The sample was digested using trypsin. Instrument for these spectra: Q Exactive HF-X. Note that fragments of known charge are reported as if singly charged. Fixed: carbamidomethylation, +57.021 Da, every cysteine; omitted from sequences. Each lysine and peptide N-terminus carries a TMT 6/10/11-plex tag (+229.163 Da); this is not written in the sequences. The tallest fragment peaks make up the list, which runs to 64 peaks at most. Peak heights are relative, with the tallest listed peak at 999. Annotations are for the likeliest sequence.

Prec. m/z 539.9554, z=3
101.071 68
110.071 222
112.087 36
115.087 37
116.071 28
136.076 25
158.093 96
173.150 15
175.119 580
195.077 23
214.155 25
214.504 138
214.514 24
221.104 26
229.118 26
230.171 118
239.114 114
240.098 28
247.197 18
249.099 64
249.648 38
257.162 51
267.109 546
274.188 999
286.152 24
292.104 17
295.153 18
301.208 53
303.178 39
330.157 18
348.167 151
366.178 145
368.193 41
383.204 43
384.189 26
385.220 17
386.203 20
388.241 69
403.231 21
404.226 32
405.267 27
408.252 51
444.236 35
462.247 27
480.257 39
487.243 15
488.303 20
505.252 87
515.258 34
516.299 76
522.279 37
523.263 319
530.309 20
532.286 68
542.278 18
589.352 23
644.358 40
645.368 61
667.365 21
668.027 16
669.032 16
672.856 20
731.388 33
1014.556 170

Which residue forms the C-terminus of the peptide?
R, that is, arginine.

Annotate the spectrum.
{"y1": 175.119, "y2": 303.178, "y3": 404.226, "y4": 532.286, "y5": 645.368, "y7++": 444.236, "y9+++": 368.193, "b1": 301.208, "b2": 388.241, "b3": 516.299, "b4": 644.358, "b5": 731.388, "y1-NH3": 158.093, "y2-NH3": 286.152, "y4-NH3": 515.258, "a3": 488.303, "immonium Q": 101.071, "immonium R-NH3": 112.087, "cleaved tag": 230.171}

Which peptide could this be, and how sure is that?
ASQQSNQIQTQR
Confidence: confident